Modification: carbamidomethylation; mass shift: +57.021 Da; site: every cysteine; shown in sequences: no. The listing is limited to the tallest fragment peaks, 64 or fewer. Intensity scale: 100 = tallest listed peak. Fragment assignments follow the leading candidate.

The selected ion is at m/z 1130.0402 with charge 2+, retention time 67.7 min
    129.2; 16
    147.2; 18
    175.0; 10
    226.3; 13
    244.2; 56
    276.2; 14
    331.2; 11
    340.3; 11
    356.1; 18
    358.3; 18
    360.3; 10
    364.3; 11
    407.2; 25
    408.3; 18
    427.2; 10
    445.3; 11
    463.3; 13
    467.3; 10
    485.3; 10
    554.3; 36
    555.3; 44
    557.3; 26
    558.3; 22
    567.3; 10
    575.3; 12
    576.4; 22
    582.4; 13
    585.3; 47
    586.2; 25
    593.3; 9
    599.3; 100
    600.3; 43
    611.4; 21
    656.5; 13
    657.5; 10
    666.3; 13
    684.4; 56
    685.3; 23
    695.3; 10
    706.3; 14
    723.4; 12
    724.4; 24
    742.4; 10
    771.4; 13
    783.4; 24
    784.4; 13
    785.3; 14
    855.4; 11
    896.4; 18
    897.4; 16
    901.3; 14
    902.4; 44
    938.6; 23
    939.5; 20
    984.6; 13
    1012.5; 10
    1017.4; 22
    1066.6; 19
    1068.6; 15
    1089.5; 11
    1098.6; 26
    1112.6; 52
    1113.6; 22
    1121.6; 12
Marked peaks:
mz,ion
147.2,y1
244.2,y2
358.3,y3
445.3,y4
599.3,y6
938.6,y9
585.3,b5
684.4,b6
783.4,b7
896.4,b8
129.2,y1-H2O
226.3,y2-H2O
340.3,y3-H2O
427.2,y4-H2O
485.3,y5-NH3
567.3,b5-H2O
666.3,b6-H2O
557.3,a5
600.3,y6 M+1
685.3,b6 M+1
784.4,b7 M+1
Proposed peptides:
#1 (ac)-GQYGHVVIDM(ox)YPLEPGSNPK - favoured

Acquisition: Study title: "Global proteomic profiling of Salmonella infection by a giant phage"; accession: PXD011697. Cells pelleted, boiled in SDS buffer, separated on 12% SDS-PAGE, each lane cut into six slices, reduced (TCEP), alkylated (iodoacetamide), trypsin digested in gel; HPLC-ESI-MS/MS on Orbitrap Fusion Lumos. Peptides were generated by digestion with trypsin. The mass spectrometer used for acquisition was Orbitrap Fusion Lumos. Fragments were measured at unit resolution, so match them within 0.5 m/z.